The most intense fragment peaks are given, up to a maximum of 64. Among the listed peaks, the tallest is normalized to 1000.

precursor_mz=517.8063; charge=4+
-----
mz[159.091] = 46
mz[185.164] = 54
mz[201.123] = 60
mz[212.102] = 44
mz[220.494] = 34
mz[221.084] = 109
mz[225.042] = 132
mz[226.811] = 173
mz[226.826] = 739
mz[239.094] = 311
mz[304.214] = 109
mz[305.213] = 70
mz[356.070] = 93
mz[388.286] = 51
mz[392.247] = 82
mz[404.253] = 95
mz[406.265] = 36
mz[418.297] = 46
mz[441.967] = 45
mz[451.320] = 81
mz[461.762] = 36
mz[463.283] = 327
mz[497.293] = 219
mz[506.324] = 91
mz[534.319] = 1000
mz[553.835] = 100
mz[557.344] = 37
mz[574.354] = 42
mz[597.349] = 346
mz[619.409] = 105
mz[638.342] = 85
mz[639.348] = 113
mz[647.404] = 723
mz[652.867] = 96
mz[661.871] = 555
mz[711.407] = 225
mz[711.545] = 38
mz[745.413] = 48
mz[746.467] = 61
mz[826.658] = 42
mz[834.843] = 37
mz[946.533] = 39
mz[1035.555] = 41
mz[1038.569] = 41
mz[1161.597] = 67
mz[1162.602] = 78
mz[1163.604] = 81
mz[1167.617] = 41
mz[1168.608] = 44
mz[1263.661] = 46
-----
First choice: [TMTpro]-SAALVESLWAEK[TMTpro]R
Est. probability: 0.99
Modifications: a TMTpro tag on the N-terminus and a TMTpro tag on K12; Calculated monoisotopic mass: 2067.1974 Da; Mass error: -0.6 ppm; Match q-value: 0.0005; Species: Bdellovibrio bacteriovorus; Residues the ladder does not order: A10-E11, K12-R13
Ions assigned: 159.091: immonium W | 201.123: int(SL) | 304.214: y_2^2+ | 305.213: cleaved tag | 392.247: b_1 | 404.253: y_4^2+ | 463.283: b_2 | 497.293: y_5^2+ | 506.324: a_3 | 534.319: b_3 | 553.835: y_6^2+ | 597.349: y_7^2+ | 619.409: a_4 | 647.404: b_4 | 652.867: y_8-H2O^2+ | 661.871: y_8^2+ | 711.407: y_9^2+ | 746.467: b_5

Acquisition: The sample was sourced from Bdellovibrio bacteriovorus HD100. Sample details: strain: HD100 and K-12 MG1655; material: cell pellet; genotype: wild type; medium: Ca/HEPES buffer. Protein cleavage by trypsin. Instrument for these spectra: Orbitrap Fusion Lumos.